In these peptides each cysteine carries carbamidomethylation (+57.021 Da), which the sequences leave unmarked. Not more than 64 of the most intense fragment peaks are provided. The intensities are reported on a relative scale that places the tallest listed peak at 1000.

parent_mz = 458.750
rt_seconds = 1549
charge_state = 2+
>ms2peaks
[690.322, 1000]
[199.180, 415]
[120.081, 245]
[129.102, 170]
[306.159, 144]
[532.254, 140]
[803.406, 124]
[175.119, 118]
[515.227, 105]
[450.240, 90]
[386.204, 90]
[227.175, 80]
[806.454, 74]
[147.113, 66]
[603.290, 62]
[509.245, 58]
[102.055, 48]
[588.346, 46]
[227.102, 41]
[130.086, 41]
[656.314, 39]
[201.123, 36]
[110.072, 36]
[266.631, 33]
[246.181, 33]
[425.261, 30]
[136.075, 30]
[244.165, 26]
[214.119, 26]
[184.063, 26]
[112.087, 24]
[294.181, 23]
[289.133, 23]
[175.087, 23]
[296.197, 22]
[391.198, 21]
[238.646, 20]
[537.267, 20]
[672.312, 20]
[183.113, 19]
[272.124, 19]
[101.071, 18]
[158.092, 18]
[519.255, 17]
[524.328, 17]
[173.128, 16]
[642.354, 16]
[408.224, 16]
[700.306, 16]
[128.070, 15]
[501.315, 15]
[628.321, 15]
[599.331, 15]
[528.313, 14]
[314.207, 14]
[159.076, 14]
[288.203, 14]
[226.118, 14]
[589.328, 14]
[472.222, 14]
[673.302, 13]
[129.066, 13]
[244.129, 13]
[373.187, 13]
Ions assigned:
102.055: imm E
112.087: imm R-NH3
158.092: y1-NH3
159.076: internal SA
173.128: internal IS-CO
175.119: y1
183.113: internal IS-H2O
199.180: a2
201.123: internal IS
227.102: internal PE
227.175: b2
266.631: y4^2
289.133: y2-NH3
296.197: b3-H2O
306.159: y2
314.207: b3
450.240: precursor-NH3^2
515.227: y4-NH3
532.254: y4
603.290: y5
672.312: y6-H2O
673.302: y6-NH3
690.322: y6
803.406: y7
Proposed peptide: IISAPEMR, probability 99%
Modified residues: none | Elemental formula: C39H69N11O12S | Theoretical neutral mass: 915.4848 Da | Protein: Insulin-like growth factor-binding protein 5 (IGFBP5, P24593) | Protein positions: 177-184

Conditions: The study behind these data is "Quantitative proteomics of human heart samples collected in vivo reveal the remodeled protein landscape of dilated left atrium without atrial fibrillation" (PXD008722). Organism of origin: Homo sapiens. Recorded for this sample: material: right atrium biopsy; clinical group: mitral valve regurgitation; fraction: 1. Proteolytic enzyme: trypsin. Instrument: Q Exactive, HCD.